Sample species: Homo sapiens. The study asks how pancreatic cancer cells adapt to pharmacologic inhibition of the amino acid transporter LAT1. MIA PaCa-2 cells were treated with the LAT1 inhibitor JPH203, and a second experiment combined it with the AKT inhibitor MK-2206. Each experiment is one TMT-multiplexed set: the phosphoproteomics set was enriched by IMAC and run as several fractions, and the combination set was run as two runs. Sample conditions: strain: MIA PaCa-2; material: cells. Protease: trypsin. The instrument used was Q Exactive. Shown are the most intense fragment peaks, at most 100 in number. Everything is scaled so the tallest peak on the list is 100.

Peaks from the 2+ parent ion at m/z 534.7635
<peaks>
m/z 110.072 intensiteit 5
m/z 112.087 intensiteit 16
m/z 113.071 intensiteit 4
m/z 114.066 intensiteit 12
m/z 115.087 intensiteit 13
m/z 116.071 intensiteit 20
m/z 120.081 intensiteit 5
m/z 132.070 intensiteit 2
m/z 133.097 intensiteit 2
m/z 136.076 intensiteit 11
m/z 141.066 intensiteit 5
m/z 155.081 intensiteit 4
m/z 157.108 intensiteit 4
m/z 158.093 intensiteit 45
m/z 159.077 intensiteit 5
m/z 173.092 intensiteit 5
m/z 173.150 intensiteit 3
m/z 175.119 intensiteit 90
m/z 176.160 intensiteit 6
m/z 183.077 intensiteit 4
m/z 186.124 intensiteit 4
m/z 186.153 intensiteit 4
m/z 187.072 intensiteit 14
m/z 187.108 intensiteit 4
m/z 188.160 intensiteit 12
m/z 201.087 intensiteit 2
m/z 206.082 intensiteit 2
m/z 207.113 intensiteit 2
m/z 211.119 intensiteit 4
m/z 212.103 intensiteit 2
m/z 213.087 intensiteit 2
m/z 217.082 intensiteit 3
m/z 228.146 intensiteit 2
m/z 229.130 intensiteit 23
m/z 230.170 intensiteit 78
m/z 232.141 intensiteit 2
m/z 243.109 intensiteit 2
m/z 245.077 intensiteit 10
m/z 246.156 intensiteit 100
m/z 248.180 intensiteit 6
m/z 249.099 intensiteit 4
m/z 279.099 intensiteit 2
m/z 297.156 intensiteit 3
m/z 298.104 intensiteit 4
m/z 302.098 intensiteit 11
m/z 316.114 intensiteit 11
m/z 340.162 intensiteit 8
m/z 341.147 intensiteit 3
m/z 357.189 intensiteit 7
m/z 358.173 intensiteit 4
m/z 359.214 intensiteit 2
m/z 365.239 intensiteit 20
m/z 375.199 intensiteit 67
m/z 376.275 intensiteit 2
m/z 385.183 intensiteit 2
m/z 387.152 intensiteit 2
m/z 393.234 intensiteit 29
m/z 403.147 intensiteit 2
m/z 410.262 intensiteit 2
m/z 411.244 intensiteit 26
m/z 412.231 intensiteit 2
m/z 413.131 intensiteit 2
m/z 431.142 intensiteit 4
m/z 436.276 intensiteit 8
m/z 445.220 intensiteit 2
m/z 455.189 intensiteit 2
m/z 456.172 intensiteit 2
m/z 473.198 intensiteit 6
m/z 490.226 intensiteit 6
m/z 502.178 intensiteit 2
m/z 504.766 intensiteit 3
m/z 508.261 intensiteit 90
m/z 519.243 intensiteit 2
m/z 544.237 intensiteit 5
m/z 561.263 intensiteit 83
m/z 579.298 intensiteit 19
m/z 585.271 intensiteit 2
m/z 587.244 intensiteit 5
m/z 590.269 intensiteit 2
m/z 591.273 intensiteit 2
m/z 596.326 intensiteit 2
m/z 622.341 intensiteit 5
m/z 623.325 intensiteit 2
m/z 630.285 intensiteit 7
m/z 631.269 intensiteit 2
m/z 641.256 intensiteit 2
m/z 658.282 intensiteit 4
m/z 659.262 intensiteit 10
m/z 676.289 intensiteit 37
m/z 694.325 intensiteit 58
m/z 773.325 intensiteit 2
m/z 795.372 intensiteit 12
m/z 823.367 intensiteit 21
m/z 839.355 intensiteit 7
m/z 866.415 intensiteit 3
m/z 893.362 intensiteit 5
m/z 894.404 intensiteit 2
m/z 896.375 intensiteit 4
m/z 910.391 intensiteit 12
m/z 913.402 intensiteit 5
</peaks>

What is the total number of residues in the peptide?
Number of residues: 7.

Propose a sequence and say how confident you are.
(+229.16)-YN(+0.98)ADEAR [0.99]

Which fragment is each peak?
175.12: y(1) +R, 246.16: y(2) +A, 375.20: y(3) +E, 490.23: y(4) +D, 561.26: y(5) +A, 676.29: y(6) +N(+0.98), 393.23: b(1) +(+229.16)-Y, 508.26: b(2) +N(+0.98), 579.30: b(3) +A, 694.33: b(4) +D, 823.37: b(5) +E, 894.40: b(6) +A, 157.11: y(1)-H2O, 158.09: y(1)-NH3, 228.15: y(2)-H2O, 229.13: y(2)-NH3, 357.19: y(3)-H2O, 358.17: y(3)-NH3, 473.20: y(4)-NH3, 544.24: y(5)-NH3, 658.28: y(6)-H2O, 659.26: y(6)-NH3, 365.24: a(1), 795.37: a(5), 866.42: a(6), 159.08: int. N(+0.98)A-CO, 173.09: int. EA-CO, 183.08: int. EA-H2O, 187.07: int. N(+0.98)A, 201.09: int. EA, 217.08: int. DE-CO, 245.08: int. DE, 298.10: int. ADE-H2O, 302.10: int. N(+0.98)AD, 316.11: int. ADE, 387.15: int. ADEA, 431.14: int. N(+0.98)ADE, 112.09: imm R-NH3, 136.08: imm Y, 230.17: whole tag

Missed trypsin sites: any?
No site was missed.